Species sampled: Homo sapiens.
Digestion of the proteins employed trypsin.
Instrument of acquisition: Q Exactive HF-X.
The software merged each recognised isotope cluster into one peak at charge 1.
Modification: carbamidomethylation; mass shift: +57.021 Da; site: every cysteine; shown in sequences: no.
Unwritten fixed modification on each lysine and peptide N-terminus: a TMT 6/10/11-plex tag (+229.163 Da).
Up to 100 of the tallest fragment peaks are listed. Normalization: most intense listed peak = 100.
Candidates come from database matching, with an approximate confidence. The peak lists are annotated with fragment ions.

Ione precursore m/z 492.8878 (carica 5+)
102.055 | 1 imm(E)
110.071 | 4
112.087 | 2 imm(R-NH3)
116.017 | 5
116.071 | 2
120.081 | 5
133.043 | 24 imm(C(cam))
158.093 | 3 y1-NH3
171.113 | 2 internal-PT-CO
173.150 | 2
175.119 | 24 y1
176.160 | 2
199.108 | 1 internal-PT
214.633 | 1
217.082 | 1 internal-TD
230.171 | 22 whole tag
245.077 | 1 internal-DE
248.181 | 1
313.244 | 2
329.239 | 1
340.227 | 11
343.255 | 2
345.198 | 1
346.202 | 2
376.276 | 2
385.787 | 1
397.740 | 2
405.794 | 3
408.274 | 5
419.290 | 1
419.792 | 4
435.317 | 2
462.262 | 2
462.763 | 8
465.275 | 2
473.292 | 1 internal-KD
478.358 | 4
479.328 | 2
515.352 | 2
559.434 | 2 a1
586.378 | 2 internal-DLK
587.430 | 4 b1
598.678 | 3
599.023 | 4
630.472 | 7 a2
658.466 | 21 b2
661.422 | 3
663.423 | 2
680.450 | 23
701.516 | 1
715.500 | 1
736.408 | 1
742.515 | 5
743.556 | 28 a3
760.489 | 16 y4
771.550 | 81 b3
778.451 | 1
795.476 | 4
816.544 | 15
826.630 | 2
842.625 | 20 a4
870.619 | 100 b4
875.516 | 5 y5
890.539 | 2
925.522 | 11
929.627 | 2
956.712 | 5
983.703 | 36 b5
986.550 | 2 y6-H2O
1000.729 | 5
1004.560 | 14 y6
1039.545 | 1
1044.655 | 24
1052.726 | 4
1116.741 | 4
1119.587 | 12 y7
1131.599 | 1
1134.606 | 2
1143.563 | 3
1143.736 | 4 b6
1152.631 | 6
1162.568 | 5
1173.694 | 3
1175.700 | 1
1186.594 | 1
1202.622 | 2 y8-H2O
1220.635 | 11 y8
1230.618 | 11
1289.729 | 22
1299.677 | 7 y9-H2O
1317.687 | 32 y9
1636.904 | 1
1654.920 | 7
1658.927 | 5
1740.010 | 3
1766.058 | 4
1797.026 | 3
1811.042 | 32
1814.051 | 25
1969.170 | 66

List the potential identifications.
{"KAIVICPTDEDLKDR": "very strong"}

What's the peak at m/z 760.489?
m/z 760.489 is due to y4, that is, the last 4 residues (LKDR), charge 1+.

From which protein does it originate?
Heterogeneous nuclear ribonucleoprotein U-like protein 1 (HNRNPUL1, Q9BUJ2), residues 527 to 541.

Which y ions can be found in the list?
y1, y4, y5, y6, y7, y8 and y9.

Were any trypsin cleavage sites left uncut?
The chain stayed uncut after K1 and K13, which makes 2.